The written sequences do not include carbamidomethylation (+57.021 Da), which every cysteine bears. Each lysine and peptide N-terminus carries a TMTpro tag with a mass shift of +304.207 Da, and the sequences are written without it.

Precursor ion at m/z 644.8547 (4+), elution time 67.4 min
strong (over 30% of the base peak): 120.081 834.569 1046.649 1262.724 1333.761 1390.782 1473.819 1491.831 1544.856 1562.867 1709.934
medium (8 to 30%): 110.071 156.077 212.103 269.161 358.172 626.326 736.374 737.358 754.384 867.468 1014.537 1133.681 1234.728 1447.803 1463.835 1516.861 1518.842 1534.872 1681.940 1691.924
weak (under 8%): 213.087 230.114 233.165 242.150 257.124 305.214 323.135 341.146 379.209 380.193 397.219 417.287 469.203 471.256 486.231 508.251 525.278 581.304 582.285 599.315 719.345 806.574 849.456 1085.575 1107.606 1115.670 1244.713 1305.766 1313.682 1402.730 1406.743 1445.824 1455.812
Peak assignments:
  156.077 y1 +H
  269.161 y2 +L
  397.219 y3 +Q
  525.278 y4 +Q
  626.326 y5 +T
  754.384 y6 +Q
  867.468 y7 +I
  1014.537 y8 +F
  1085.575 y9 +A
  834.569 b2 +PK
  1046.649 b4 +PD
  1133.681 b5 +S
  1262.724 b6 +E
  1333.761 b7 +A
  1390.782 b8 +G
  1491.831 b9 +T
  1562.867 b10 +A
  1709.934 b11 +F
  379.209 y3-H2O
  380.193 y3-NH3
  508.251 y4-NH3
  736.374 y6-H2O
  737.358 y6-NH3
  849.456 y7-H2O
  1115.670 b5-H2O
  1244.713 b6-H2O
  1473.819 b9-H2O
  1544.856 b10-H2O
  1691.924 b11-H2O
  806.574 a2
  1234.728 a6
  1305.766 a7
  1463.835 a9
  1534.872 a10
  1681.940 a11
  212.103 int QT-H2O
  213.087 int PD
  230.114 int QT
  242.150 int IQ
  257.124 int QQ
  358.172 int QTQ
  471.256 int IQTQ
  486.231 int QTQQ
  110.071 immonium H
  120.081 immonium F
  305.214 cleaved tag
Possible sequences:
1) PKPDSEAGTAFIQTQQLH	almost certain
Mods: only the fixed ones; Formula: C102[13C]14H184N26[15N]4O35; Calculated mass: 2575.3891 Da; Precursor mass error: +0.2 ppm; Matched intensity: 89%; Cleavages seen: 15 of 17; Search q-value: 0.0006; Precursor neutral mass: 2575.390 Da; Termini: one end was not made by the enzyme

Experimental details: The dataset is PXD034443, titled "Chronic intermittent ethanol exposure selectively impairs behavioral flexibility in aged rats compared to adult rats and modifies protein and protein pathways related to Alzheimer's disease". Organism of origin: Rattus norvegicus. Recorded for this sample: material: hippocampus; time: young adult (8 weeks old at start); tmt mix: ethanol gavage and water gavage rats; fraction: 3. For digestion, trypsin was used. Instrument for these spectra: Q Exactive HF.